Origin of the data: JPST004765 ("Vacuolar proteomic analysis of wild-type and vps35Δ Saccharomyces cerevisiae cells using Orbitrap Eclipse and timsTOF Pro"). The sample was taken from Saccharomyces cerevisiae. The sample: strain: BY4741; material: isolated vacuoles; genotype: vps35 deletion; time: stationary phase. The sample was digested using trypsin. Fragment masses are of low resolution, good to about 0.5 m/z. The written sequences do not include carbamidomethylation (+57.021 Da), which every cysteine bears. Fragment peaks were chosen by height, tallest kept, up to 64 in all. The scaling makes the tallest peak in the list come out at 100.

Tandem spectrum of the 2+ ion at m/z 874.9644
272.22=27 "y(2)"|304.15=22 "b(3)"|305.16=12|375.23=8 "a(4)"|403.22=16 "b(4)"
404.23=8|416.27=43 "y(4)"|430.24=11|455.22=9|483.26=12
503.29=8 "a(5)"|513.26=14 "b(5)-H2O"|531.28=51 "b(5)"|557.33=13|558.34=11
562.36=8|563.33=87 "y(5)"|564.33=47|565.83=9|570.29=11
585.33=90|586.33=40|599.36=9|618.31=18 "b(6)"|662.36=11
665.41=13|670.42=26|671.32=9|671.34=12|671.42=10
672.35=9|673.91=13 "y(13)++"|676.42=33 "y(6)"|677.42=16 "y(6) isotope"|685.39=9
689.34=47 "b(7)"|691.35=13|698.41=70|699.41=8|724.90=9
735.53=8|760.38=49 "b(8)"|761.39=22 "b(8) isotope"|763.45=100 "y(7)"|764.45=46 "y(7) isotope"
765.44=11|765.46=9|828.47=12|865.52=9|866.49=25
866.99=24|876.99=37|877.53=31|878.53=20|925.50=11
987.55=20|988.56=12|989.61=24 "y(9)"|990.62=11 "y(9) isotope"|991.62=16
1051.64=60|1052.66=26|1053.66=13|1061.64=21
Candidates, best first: {"TSDVQSAALISIFGSPR": 0.99}
Monoisotopic mass: 1747.9105 Da; Explained intensity: 44%; Bonds covered: 11 of 16; Protein: SEH-associated protein 4 (SEA4, P38164); Precursor neutral mass: 1747.914 Da; Residues whose order the peaks leave open: T1-D3, G14-S15, P16-R17